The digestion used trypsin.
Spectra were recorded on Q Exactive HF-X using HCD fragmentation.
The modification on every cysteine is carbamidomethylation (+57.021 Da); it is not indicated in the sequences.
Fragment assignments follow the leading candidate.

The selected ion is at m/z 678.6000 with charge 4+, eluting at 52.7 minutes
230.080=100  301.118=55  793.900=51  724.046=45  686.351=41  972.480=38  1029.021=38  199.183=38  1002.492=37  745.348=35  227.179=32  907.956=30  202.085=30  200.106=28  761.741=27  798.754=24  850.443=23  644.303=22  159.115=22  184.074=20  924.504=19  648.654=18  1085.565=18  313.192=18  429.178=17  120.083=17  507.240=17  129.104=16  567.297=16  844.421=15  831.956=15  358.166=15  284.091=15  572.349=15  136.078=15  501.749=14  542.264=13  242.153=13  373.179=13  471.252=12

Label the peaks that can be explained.
y4 = 507.240, y5 +H = 644.303, y6 +T = 745.348, y6++ = 373.179, y7 +V = 844.421, y9 +SA = 1002.492, y9++ = 501.749, y15++ = 793.900, y16++ +I = 850.443, y16+++ = 567.297, y17++ +D = 907.956, y18++ +E = 972.480, y18+++ = 648.654, y19++ +L = 1029.021, y19+++ = 686.351, y20++ +L = 1085.565, y20+++ = 724.046, y21+++ +L = 761.741, b2 +ND = 230.080, b3 +A = 301.118, b4 +Q = 429.178, b5 +L = 542.264, b3-NH3 = 284.091, a2 = 202.085, int LL-CO = 199.183, int AQ = 200.106, int LL = 227.179, int QL = 242.153, int AQL = 313.192, int LED = 358.166, int LLED = 471.252

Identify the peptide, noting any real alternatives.
NDAQLLLEDIGGKDNISAVTHCATR [99%]

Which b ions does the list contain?
b2, b3, b4 and b5.

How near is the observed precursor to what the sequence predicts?
The calculated m/z is 678.5909, so the error is +13.4 ppm.

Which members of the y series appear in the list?
y4, y5, y6, y7, y9, y15, y16, y17, y18, y19, y20 and y21.

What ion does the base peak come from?
Ion b2 is the peak at m/z 230.080: the first 2 residues (ND), charge 1+.